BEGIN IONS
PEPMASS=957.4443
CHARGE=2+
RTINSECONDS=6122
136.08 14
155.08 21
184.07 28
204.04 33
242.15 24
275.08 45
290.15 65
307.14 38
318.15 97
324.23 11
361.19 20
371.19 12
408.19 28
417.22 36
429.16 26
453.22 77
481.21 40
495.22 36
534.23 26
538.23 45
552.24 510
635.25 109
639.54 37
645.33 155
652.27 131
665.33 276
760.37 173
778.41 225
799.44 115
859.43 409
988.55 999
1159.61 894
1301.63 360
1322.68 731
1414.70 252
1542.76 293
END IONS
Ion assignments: 307.14 [y2 +C(+57.02)K], 408.19 [y3 +T], 495.22 [y4 +S], 552.24 [y5 +G], 665.33 [y6 +I], 778.41 [y7 +L], 988.55 [y9 +PL], 1159.61 [y11 +GN], 1322.68 [y12 +Y], 1542.76 [y14 +GY], 204.04 [b1 +(+43.01)-C(+57.02)], 275.08 [b2 +A], 429.16 [b4 +PG], 534.23 [y5-H2O], 155.08 [int PG], 318.15 [int PGY], 324.23 [int PLL], 481.21 [int PGYY], 538.23 [int PGYYG], 652.27 [int PGYYGN], 136.08 [imm. Y]
Leading candidate: (+43.01)-C(+57.02)APGYYGNPLLIGSTC(+57.02)K 0.90
Calculated monoisotopic mass: 1912.8812 Da | Precursor mass error: -3.7 ppm | Share of listed intensity explained: 71% | Bond coverage: 13 of 16 | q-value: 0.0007 | From protein: Laminin subunit alpha-4 (LAMA4, Q16363) | Residues: 169-185 | Observed mass: 1912.874 Da | Order taken from the database: G7-N8, P9-L10, C16-K17

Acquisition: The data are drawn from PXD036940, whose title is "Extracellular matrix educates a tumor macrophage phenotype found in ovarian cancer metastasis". The analysed material came from Homo sapiens. Decellularized tissue sections; ECM enriched, solubilized in 8 M urea, reduced, alkylated, Lys-C and trypsin digested; label-free nanoUPLC-MS/MS (Orbitrap), Mascot search. Recorded for this sample: clinical group: ovarian cancer metastasis; extract: ECM enrichment, urea solubilization, trypsin digest. The proteins had been digested by trypsin. Data were collected on Q Exactive.